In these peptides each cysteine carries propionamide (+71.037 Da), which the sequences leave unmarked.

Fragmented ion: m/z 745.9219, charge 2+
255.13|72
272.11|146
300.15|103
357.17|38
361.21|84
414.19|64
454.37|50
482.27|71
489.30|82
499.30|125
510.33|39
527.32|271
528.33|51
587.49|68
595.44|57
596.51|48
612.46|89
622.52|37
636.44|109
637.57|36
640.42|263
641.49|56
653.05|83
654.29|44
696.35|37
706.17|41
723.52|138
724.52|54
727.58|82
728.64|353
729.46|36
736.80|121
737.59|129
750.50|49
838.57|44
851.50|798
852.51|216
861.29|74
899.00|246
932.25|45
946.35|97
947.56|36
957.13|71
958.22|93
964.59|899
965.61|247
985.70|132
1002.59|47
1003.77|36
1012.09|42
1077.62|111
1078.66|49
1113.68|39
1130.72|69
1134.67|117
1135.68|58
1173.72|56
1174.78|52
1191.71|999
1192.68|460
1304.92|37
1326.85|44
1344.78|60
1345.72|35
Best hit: WLGGLLTNFQTIK (0.99)
Theoretical neutral mass: 1489.8293 Da; Precursor mass error: -0.0 ppm; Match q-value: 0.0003; Order taken from the database: T11-I12
Labelled peaks: 272.11: a2; 300.15: b2; 357.17: b3; 361.21: y3; 414.19: b4; 489.30: y4; 499.30: a5; 510.33: b5-NH3; 527.32: b5; 528.33: b5 iso1; 612.46: a6; 622.52: b6-H2O; 636.44: y5; 637.57: y5 iso1; 640.42: b6; 641.49: b6 iso1; 653.05: y12++; 723.52: b7-H2O; 724.52: b7-H2O iso1; 736.80: prec-H2O++; 750.50: y6; 838.57: b8-NH3; 851.50: y7; 852.51: y7 iso1; 964.59: y8; 965.61: y8 iso1; 1002.59: b9; 1003.77: b9 iso1; 1077.62: y9; 1078.66: y9 iso1; 1113.68: b10-NH3; 1130.72: b10; 1134.67: y10; 1135.68: y10 iso1; 1173.72: y11-H2O; 1174.78: y11-H2O iso1; 1191.71: y11; 1192.68: y11 iso1; 1304.92: y12; 1326.85: b12-H2O; 1344.78: b12; 1345.72: b12 iso1

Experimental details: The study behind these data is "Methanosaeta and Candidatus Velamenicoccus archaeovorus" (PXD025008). Sample details: run type: fraction series; organism: Methanosaeta and Candidatus Velamenicoccus archaeovorus (enrichment culture); material: cells; medium: methanogenic medium with limonene as carbon source; extract: 10 000 S pellet (10kS cells); fraction: gel slice 10. The protease here was trypsin. Spectra were acquired by CID fragmentation; the instrument was LTQ Orbitrap Velos. Fragment tolerance: 0.5 m/z.